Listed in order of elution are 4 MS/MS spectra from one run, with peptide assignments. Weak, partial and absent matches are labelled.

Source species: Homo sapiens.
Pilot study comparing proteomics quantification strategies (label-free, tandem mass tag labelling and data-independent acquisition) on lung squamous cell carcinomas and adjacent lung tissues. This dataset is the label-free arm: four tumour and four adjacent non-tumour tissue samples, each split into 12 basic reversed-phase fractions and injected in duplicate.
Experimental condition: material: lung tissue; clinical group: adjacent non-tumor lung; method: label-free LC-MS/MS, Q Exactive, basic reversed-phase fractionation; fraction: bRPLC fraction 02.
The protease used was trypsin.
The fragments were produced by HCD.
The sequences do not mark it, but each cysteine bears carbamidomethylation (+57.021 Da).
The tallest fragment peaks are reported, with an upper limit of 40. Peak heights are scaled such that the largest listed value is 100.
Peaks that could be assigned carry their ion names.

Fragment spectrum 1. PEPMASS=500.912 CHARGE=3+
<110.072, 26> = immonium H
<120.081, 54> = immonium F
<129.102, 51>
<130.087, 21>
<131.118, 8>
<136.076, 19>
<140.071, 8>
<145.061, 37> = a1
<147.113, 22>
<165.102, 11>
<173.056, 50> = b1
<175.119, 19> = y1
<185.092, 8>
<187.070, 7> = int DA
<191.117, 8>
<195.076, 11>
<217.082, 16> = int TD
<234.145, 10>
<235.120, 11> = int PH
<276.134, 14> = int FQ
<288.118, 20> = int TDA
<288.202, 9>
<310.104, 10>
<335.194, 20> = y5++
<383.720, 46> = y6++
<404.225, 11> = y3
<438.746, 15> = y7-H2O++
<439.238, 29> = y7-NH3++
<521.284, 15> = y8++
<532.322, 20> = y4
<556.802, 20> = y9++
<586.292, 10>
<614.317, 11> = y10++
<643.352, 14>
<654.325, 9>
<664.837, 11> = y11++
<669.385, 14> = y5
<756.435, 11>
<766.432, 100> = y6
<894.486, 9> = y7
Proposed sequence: (carb)-ETDAFQPHKQTR [secure]
Elemental formula: C63H97N21O22; Calculated mass: 1499.7117 Da; Matched intensity: 71%; Bond coverage: 10 of 11

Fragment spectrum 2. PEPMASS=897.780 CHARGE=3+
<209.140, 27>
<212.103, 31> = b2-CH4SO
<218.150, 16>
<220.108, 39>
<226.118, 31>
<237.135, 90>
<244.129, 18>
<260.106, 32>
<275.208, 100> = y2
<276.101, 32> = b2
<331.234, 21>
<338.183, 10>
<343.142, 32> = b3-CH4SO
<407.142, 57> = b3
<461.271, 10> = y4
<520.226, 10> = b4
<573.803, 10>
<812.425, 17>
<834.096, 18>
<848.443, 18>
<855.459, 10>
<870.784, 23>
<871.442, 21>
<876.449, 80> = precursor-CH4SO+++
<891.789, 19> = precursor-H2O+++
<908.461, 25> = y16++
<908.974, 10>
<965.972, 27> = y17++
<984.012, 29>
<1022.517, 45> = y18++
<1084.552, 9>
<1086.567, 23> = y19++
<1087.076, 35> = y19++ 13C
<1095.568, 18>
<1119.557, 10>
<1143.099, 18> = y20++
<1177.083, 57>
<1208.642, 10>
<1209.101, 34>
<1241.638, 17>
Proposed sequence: M(ox)QMLKLDKENALDRAEQAEADKK [uncertain]; alternatively M(ox)QMLKLDKENAIDRAEQAEADKK [uncertain]; alternatively MQM(ox)LKLDKENALDRAEQAEADKK [outside chance]

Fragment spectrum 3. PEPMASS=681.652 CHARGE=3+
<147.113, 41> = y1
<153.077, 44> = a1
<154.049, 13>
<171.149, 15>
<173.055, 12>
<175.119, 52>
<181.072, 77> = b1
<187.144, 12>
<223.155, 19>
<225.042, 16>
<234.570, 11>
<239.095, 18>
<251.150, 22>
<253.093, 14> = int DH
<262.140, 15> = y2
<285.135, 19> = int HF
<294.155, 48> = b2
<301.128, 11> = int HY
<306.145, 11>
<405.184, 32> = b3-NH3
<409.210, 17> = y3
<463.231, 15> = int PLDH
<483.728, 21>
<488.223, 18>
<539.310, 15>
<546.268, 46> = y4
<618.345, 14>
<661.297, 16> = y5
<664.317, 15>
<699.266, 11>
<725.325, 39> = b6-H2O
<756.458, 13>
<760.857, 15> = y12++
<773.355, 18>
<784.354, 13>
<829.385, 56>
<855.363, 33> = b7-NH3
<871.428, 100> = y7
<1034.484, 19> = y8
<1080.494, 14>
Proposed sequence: (carb)-HLQTYGEHYPLDHFDK [secure]
Elemental formula: C93H127N25O28; Calculated mass: 2041.9282 Da; Matched intensity: 59%; Bond coverage: 10 of 15

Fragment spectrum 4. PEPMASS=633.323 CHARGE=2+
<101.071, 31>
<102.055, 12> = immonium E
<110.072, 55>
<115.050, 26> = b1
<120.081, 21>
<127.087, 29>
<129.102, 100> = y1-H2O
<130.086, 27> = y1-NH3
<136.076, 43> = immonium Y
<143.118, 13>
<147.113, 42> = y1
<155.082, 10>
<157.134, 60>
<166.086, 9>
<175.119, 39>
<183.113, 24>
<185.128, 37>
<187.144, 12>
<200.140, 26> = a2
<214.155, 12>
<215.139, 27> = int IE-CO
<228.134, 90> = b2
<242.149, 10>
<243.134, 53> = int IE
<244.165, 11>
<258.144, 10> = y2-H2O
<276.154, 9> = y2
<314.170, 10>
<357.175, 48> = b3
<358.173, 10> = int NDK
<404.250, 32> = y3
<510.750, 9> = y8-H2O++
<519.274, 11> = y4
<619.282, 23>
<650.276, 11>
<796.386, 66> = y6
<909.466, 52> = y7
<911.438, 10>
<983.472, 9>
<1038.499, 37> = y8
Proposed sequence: (carb)-AIELYNDKEK [secure]
Elemental formula: C55H88N14O20; Calculated mass: 1264.6299 Da; Matched intensity: 63%; Bond coverage: 8 of 9